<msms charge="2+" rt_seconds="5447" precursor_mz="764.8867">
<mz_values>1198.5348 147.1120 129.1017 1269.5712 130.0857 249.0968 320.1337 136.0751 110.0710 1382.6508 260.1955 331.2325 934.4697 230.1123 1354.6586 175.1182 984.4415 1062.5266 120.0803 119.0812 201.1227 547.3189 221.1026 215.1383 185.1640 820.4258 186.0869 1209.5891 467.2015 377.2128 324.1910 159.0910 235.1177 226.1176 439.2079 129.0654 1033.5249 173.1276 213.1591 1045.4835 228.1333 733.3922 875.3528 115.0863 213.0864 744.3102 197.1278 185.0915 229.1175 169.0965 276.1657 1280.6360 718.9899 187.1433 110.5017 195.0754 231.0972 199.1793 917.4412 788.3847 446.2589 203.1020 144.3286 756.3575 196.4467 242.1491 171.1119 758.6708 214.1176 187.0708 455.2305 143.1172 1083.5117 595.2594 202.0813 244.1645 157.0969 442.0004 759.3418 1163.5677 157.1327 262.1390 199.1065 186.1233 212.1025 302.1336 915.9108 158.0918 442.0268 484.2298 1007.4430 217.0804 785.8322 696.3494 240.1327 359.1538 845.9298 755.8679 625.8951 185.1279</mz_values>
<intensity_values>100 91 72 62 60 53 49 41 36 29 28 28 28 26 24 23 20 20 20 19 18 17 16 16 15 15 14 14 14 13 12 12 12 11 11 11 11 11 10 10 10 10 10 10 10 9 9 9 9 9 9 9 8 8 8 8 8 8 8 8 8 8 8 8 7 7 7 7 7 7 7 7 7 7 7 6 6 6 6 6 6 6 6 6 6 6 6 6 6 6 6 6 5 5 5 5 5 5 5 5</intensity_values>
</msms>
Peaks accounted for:
y1 +K: 147.1120
y2 +I: 260.1955
y3 +A: 331.2325
y4 +D: 446.2589
b3 +(-17.03)-QIV: 324.1910
b4 +M: 455.2305
b8: 984.4415
b9 +V: 1083.5117
b10 +D: 1198.5348
b11 +A: 1269.5712
b12 +I: 1382.6508
y1-H2O: 129.1017
y1-NH3: 130.0857
a2: 197.1278
a12: 1354.6586
Candidate peptides:
- (-17.03)-QIVMERDEVDAIK	firm, 99%
Modifications: cyclisation to pyroglutamate on the N-terminus | Backbone bonds with an ion: 7 of 12 | Protein: DNA helicase (XRCC6, A0A671TZ73) | Protein positions: 348-360 | Taxon: Sparus aurata | Observed mass: 1527.759 Da

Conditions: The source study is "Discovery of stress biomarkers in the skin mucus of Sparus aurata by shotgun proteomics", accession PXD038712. Derived from Sparus aurata. Experimental condition: material: skin mucus; treatment: repeated net-handling. The proteins were cleaved with trypsin. What were the spectra measured on? Q Exactive.